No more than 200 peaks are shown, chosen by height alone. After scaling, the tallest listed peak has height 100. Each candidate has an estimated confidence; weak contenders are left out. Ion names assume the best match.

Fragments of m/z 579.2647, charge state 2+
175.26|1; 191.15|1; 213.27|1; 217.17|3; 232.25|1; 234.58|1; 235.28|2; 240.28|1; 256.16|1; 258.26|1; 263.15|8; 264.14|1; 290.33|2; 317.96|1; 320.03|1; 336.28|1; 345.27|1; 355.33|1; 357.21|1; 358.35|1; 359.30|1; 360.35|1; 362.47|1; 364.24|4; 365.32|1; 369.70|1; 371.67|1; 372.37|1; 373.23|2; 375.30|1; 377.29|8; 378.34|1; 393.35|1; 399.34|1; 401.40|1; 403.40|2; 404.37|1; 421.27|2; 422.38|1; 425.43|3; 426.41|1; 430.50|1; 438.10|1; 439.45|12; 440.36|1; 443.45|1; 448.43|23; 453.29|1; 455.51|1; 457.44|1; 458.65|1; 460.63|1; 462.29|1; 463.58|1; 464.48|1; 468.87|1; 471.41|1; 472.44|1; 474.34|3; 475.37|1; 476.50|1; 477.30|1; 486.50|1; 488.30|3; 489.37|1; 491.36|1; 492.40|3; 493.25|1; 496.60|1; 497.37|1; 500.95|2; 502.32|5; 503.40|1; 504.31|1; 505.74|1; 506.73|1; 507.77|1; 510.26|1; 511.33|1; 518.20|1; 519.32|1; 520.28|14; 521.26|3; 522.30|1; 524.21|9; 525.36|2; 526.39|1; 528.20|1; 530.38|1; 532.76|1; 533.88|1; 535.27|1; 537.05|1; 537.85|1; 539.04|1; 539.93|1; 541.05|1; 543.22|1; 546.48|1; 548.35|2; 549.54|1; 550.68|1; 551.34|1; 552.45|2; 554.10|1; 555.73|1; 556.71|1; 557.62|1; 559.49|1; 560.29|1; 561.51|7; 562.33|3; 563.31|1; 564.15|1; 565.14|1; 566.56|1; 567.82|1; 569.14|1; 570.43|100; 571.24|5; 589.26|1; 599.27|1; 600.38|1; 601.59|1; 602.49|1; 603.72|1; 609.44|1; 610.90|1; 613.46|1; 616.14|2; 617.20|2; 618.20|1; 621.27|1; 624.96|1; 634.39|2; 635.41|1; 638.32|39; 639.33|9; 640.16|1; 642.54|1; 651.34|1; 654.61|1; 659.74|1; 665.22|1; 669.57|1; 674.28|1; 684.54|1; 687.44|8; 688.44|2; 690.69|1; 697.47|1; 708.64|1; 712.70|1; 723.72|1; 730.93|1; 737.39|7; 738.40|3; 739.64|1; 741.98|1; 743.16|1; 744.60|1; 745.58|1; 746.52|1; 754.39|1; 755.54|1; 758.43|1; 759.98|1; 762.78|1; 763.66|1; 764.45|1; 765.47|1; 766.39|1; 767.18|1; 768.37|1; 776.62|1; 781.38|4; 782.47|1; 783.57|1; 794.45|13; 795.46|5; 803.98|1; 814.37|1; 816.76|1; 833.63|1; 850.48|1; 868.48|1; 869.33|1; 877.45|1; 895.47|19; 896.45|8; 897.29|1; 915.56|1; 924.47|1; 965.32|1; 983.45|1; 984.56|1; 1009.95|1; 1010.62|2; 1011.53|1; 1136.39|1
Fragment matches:
y3 377.29
y4 524.21
y5 638.32
y6 737.39
y7 794.45
y8 895.47
y8++ 448.43
b2 263.15
b3 364.24
b5 520.28
b6 634.39
b7 781.38
y8-H2O++ 439.45
b5-H2O 502.32
p-H2O++ 570.43
b3 isotope 365.32
y3 isotope 378.34
b5-H2O isotope 503.40
b5 isotope 521.26
y4 isotope 525.36
b6 isotope 635.41
y5 isotope 639.33
y6 isotope 738.40
b7 isotope 782.47
y7 isotope 795.46
y8 isotope 896.45
Proposed peptide: FDTGVNFSDR [99%]
Share of listed intensity explained: 67% | Neutral mass: 1156.515 Da

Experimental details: The study covers Bathymodiolus thermophilus and Bathymodiolus azoricus. The sample: material: gill tissue. Proteolysis was carried out with trypsin. Fragments were measured at unit resolution, so match them within 0.5 m/z.